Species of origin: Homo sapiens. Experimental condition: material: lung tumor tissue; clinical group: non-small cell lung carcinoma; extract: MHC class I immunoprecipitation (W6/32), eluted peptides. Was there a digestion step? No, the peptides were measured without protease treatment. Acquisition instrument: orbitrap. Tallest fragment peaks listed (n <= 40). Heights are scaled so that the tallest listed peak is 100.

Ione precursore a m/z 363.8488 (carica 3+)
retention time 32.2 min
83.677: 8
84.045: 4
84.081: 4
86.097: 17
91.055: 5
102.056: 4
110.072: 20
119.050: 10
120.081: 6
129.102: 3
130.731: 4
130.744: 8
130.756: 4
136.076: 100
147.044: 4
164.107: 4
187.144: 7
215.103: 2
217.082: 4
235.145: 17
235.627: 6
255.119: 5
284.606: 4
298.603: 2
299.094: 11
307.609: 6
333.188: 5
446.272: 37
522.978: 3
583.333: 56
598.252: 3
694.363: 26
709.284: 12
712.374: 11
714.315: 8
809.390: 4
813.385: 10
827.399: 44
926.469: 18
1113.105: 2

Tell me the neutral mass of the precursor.
The m/z less the proton mass (1.00728), all multiplied by 3, is 1088.525 Da.

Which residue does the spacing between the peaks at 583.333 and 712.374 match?
Peak-to-peak difference 129.041; matches glutamate (E), residue mass 129.043.

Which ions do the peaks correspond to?
y(4) (446.272), y(5) (583.333), y(6) (712.374), y(7) (827.399), y(8) (926.469), y(6)-H2O (694.363), y(7)-H2O (809.390), a(2) (235.145), int(VD) (215.103), immonium E-H2O (84.045), immonium L/I (86.097), immonium E (102.056), immonium H (110.072), immonium Y (136.076)

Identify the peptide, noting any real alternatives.
YVDEHGTRL (confident)

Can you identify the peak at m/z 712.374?
m/z 712.374 = y(6); the last 6 residues (EHGTRL), charge 1+.

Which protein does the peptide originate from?
Proteasome subunit beta type-8 (PSMB8, P28062), residues 185 to 193.

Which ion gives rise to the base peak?
For m/z 136.076, the assignment is immonium Y: the immonium ion of tyrosine.

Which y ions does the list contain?
y4, y5, y6, y7 and y8.